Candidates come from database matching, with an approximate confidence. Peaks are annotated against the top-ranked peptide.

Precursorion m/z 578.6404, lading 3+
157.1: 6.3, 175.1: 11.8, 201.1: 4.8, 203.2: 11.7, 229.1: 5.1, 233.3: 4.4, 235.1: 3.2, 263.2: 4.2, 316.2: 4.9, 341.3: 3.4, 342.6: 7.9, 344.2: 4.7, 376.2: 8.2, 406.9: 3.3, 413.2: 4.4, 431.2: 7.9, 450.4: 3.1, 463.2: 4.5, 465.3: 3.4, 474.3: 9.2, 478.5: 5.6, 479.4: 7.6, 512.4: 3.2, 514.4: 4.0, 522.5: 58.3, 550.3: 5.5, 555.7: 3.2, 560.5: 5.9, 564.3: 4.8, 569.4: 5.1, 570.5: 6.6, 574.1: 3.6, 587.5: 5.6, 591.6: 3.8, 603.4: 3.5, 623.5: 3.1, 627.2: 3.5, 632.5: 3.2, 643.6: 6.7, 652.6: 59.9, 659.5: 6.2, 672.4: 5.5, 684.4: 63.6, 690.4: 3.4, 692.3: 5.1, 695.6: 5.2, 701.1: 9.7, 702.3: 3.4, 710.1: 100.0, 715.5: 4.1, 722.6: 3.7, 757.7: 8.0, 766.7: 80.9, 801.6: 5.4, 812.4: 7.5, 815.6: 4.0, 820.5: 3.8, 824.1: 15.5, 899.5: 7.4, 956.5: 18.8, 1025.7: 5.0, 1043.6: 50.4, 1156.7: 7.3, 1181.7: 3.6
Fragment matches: 175.1: y1 | 474.3: y4 | 587.5: y5 | 684.4: y6 | 899.5: y8 | 450.4: y8(2+) | 956.5: y9 | 1043.6: y10 | 522.5: y10(2+) | 1156.7: y11 | 652.6: y12(2+) | 710.1: y13(2+) | 766.7: y14(2+) | 824.1: y15(2+) | 203.2: b2 | 316.2: b3 | 431.2: b4 | 659.5: b13(2+) | 569.4: y5-H2O | 701.1: y13-H2O(2+) | 757.7: y14-H2O(2+) | 413.2: b4-H2O
Proposed sequence: SDLDFISGSKPIGIER 99%
Chemical formula: C76H124N20O26; Share of listed intensity explained: 74%; Stretches of unproven order: S9-K10, I14-E15

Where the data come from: Recorded for this sample: run type: fraction series; organism: Candidatus Nanohaloarchaeum antarcticus with Halorubrum lacusprofundi (enrichment co-culture); material: cells (whole cell protein extract); extract: SDS-PAGE gel slice, in-gel trypsin digest; fraction: gel slice below 52 kDa. Proteolysis: trypsin. The peptides were measured on Orbitrap Fusion Lumos. The fragment scans are low resolution (about ±0.5 m/z).